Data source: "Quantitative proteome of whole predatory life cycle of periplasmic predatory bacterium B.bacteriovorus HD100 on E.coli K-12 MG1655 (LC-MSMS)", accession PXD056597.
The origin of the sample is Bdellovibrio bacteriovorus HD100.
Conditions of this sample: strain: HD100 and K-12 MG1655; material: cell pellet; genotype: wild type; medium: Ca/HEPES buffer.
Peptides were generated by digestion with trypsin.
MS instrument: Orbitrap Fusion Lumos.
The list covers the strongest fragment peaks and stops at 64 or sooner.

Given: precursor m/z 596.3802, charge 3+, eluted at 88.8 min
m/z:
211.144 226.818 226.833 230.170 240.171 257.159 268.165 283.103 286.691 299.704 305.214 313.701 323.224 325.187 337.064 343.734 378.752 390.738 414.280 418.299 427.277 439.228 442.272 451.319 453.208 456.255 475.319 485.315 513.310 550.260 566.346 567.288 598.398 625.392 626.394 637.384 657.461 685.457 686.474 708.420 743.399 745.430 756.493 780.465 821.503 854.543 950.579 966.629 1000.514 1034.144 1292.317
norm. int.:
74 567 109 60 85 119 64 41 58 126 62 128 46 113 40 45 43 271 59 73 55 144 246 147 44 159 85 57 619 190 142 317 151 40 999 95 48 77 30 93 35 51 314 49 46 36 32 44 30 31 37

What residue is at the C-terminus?
Lysine, symbol K.

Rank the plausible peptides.
(tmtpro)-LGPLAPLLAADK(tmtpro)
Probability: 99%

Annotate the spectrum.
451.32 y1, 566.35 y2, 637.38 y3, 708.42 y4, 821.50 y5, 418.30 b1, 475.32 b2, 685.46 b4, 756.49 b5, 966.63 b7, 657.46 a4, 305.21 cleaved tag

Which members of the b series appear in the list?
b1, b2, b4, b5 and b7.

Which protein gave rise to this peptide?
ThiJ/PfpI family protein (pfpI, Q6MPC7), residues 62 to 73.

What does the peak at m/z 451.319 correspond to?
The ion observed at m/z 451.319 is y1. It represents the last residue (K), charge 1+.